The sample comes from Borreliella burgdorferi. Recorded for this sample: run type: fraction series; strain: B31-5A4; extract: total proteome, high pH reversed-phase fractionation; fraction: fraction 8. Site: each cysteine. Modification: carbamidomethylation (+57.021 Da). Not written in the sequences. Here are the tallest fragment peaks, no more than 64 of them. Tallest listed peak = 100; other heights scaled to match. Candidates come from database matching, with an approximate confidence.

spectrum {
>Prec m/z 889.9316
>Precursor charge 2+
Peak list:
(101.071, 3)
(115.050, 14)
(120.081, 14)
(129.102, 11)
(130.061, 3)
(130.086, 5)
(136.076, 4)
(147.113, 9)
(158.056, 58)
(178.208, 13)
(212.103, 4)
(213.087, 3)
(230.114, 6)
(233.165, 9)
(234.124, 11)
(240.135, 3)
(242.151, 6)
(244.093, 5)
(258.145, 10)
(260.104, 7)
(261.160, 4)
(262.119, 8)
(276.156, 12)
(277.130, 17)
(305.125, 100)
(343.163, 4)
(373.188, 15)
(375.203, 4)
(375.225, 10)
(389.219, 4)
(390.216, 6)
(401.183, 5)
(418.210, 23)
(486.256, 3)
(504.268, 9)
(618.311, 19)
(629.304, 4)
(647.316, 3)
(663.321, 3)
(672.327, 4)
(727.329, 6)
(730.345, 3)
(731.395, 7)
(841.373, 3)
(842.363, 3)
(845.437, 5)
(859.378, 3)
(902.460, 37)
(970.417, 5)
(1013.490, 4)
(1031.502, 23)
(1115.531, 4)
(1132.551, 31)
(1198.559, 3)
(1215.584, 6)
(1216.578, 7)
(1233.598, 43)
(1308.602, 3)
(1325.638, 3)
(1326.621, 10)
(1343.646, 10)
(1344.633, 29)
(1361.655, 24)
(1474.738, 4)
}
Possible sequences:
#1 [Acetyl]-N[Deamidated]FIQTTEGNLNEVEK 90%
Calculated monoisotopic mass: 1777.8370 Da | Share of listed intensity explained: 54% | Neutral mass: 1777.849 Da | Order not shown by the fragments: N1-F2
Ion assignments:
101.071 → imm(Q)
120.081 → imm(F)
129.102 → y1-18
130.086 → y1-17
147.113 → y1
212.103 → internal-QT-18
230.114 → internal-QT
233.165 → internal-FI-28
242.151 → internal-IQ
244.093 → internal-NE
258.145 → y2-18
261.160 → internal-FI
276.156 → y2
343.163 → internal-NEV
375.225 → y3
389.219 → internal-FIQ
486.256 → y4-18
504.268 → y4
618.311 → y5
672.327 → y12-18^2
730.345 → b6-18
731.395 → y6
845.437 → y7
859.378 → b7-18
902.460 → y8
1013.490 → y9-18
1031.502 → y9
1115.531 → y10-17
1132.551 → y10
1215.584 → y11-18
1216.578 → y11-17
1233.598 → y11
1343.646 → y12-18
1344.633 → y12-17
1361.655 → y12
1474.738 → y13